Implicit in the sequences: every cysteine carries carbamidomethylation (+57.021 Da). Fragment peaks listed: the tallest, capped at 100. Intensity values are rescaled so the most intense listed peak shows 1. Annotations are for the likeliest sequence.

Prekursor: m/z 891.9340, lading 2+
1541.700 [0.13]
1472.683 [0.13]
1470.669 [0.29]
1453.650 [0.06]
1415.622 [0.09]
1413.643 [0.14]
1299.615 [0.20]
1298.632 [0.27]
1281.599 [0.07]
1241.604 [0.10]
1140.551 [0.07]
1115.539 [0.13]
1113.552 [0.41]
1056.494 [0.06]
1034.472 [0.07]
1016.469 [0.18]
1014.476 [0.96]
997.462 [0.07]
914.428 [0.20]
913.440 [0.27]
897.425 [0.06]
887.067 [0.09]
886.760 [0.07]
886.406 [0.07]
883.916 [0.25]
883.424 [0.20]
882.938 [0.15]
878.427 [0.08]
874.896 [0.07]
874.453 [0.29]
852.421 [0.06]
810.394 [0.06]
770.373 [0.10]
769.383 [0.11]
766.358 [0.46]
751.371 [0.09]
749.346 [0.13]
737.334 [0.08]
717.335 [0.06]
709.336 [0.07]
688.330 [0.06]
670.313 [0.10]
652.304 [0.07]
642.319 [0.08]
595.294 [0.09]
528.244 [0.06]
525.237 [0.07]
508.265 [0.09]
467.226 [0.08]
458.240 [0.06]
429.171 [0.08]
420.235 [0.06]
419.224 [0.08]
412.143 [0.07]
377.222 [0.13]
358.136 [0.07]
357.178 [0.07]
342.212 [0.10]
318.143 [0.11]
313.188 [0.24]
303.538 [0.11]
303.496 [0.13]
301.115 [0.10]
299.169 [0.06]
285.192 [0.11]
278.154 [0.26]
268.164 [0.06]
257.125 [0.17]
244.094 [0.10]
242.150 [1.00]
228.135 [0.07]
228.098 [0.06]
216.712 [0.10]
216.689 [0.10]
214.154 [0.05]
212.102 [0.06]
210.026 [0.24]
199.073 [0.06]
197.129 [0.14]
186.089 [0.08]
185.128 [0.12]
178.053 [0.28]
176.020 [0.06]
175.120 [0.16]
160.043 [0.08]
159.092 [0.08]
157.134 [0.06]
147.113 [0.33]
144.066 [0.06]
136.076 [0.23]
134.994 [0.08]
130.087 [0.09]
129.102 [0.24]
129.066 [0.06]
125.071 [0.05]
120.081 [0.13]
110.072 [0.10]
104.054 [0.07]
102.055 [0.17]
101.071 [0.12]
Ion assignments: 147.113 -> y1 +K; 278.154 -> y2 +M; 377.222 -> y3 +V; 508.265 -> y4 +M; 595.294 -> y5 +S; 709.336 -> y6 +N; 766.358 -> y7 +G; 913.440 -> y8 +F; 1014.476 -> y9 +T; 1113.552 -> y10 +V; 1241.604 -> y11 +Q; 1298.632 -> y12 +G; 1413.643 -> y13 +D; 1470.669 -> y14 +G; 1541.700 -> y15 +A; 129.066 -> b2 +GA; 242.150 -> b3 +I; 313.188 -> b4 +A; 670.313 -> b8; 769.383 -> b9 +V; 129.102 -> y1-H2O; 130.087 -> y1-NH3; 749.346 -> y7-NH3; 997.462 -> y9-NH3; 1281.599 -> y12-NH3; 1453.650 -> y14-NH3; 467.226 -> b6-H2O; 652.304 -> b8-H2O; 751.371 -> b9-H2O; 852.421 -> b10-H2O; 101.071 -> a2; 214.154 -> a3; 285.192 -> a4; 642.319 -> a8; 882.938 -> prec-H2O^2+; 883.424 -> prec-NH3^2+; 157.134 -> internal-AI-CO; 185.128 -> internal-AI; 186.089 -> internal-GQ; 228.135 -> internal-QV; 244.094 -> internal-AGD; 301.115 -> internal-DGQ; 357.178 -> internal-IAGD; 358.136 -> internal-GDGQ; 104.054 -> Imm-M; 120.081 -> Imm-F
Call: GAIAGDGQVTFGNSMVMK
Confidence in the match: confident
Runners-up: none close
Modifications: none
Theoretical neutral mass: 1781.8440 Da
Matched intensity: 58%
Bonds covered: 16 of 17
Stretches of unproven order: G1-A2

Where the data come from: Species sampled: Cohnella sp. The digesting enzyme was trypsin. Run on Q Exactive HF, fragmented with HCD.